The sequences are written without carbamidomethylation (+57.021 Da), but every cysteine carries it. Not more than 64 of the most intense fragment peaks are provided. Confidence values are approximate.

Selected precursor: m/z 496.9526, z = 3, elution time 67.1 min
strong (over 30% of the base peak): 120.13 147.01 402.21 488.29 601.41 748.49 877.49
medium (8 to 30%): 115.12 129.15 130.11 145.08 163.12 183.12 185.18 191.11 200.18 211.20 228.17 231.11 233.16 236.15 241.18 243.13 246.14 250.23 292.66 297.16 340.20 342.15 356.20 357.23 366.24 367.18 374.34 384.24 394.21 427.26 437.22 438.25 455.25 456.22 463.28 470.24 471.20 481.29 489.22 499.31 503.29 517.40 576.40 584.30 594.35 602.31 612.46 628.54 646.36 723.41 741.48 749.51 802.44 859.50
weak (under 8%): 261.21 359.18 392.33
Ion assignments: y1 147.01 | y2 246.14 | y3 374.34 | y4 488.29 | y5 601.41 | y6 748.49 | y7 877.49 | b2 200.18 | b4 402.21 | b5 499.31 | b5^2+ 250.23 | b6 612.46 | b7 741.48 | y1-H2O 129.15 | y2-H2O 228.17 | y3-H2O 356.20 | y4-H2O 470.24 | b2-NH3 183.12 | b4-H2O 384.24 | b5-H2O 481.29 | b7-H2O 723.41 | imm(F) 120.13 | y4 13C 489.22 | y5 13C 602.31 | y6 13C 749.51
Candidate: AKTTPIEFINQVK
Confidence: 0.99
Molecular formula: C68H113N17O20; Intensity explained: 59%; Backbone bonds with an ion: 10 of 12; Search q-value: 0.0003; From protein: Protein translocase subunit SecE (secE, A0A147IYF6); Position in protein: 2-14; Neutral mass: 1487.836 Da

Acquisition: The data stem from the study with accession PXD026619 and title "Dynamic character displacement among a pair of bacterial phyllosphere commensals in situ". Organisms in this study: Rhizobium sp. Leaf68 and Sphingomonas sp. Leaf257. The proteins underwent trypsin digestion. Fragmentation was carried out by HCD, with Orbitrap Fusion as the instrument. MS2 resolution: low (0.5 m/z tolerance).